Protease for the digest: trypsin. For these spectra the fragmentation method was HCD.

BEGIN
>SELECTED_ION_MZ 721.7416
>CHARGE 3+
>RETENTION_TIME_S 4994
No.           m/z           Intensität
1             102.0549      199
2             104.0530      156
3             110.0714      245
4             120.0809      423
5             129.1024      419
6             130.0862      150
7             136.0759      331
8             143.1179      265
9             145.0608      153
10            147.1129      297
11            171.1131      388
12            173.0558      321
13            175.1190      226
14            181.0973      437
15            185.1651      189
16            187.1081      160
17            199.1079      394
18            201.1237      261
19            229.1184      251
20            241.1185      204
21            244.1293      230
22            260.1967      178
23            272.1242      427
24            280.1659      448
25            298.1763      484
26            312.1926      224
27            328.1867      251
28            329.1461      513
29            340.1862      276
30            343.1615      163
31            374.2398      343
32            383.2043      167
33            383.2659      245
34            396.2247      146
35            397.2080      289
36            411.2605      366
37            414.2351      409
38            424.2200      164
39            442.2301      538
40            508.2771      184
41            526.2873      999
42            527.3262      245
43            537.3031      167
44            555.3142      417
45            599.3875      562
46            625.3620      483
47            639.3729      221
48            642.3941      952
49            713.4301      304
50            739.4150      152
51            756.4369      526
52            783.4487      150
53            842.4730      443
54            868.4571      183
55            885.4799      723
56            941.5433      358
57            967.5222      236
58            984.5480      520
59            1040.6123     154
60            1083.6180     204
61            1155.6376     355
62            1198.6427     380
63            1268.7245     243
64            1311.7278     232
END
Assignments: {"526.2873": "internal PTVLD", "642.3941": "y5", "885.4799": "y7", "442.2301": "b5", "756.4369": "y6", "984.5480": "y8", "329.1461": "b4", "298.1763": "internal PTV", "625.3620": "y5-NH3", "280.1659": "internal PTV-H2O", "181.0973": "internal PT-H2O", "272.1242": "b3", "129.1024": "y1-H2O", "555.3142": "b6", "414.2351": "a5", "199.1079": "internal PT", "171.1131": "internal GL", "1198.6427": "y10", "411.2605": "internal LPTV", "374.2398": "y3", "173.0558": "b2", "147.1129": "y1", "143.1179": "internal GL-CO", "201.1237": "internal TV", "229.1184": "internal LD", "328.1867": "internal VLD", "383.2659": "internal VGLL", "967.5222": "y8-NH3", "1311.7278": "y11", "244.1293": "a3", "312.1926": "internal LPT", "1083.6180": "y9", "102.0549": "Imm-E", "868.4571": "y7-NH3", "260.1967": "y2", "383.2043": "internal NPK(carb)", "537.3031": "b6-H2O", "424.2200": "b5-H2O", "343.1615": "internal VEN", "145.0608": "a2", "739.4150": "y6-NH3", "130.0862": "y1-NH3"}
Putative peptide: DGVGLLPTVLDVVENPK(carb)NLK (confidence 0.90)
Mods: carbamylation on K17 | Share of listed intensity explained: 72% | Backbone bonds with an ion: 15 of 19 | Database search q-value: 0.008 | Precursor neutral mass: 2162.203 Da